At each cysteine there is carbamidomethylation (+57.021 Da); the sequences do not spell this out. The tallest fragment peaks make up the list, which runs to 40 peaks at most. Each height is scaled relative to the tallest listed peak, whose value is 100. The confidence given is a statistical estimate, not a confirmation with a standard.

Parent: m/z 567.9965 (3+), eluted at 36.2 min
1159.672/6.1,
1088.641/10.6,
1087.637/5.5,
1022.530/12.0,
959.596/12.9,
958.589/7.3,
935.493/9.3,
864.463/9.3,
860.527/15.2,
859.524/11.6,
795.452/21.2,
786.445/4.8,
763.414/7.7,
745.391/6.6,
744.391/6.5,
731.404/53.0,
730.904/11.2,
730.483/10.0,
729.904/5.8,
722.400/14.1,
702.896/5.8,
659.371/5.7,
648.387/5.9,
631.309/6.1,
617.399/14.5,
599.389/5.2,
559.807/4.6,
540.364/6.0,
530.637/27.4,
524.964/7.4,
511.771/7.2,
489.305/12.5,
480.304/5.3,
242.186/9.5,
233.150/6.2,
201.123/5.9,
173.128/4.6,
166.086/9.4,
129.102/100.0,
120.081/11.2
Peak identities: y2 = 233.15 | y5 = 489.31 | y6 = 617.40 | y7 = 730.48 | y8 = 859.52 | y9 = 958.59 | y10 = 1087.64 | y15 2+ = 730.90 | b2 = 242.19 | b8 = 744.39 | y6-H2O = 599.39
Match: IKGSGTAEVELKKGATL
Match confidence: 0.99
Molecular formula: C74H132N20O25; Calculated monoisotopic mass: 1700.9672 Da; Explained intensity: 20%; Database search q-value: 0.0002; Order taken from the database: I1-K2, G3-A7, K13-A15, T16-L17

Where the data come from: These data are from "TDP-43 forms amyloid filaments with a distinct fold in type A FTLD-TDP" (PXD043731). Material from Homo sapiens was analysed. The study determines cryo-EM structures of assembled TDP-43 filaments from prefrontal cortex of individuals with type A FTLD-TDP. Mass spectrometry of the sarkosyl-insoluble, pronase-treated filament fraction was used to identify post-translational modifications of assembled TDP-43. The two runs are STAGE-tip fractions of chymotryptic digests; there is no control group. Cleavage enzyme: chymotrypsin. Note that the data were acquired on Orbitrap Eclipse with HCD fragmentation.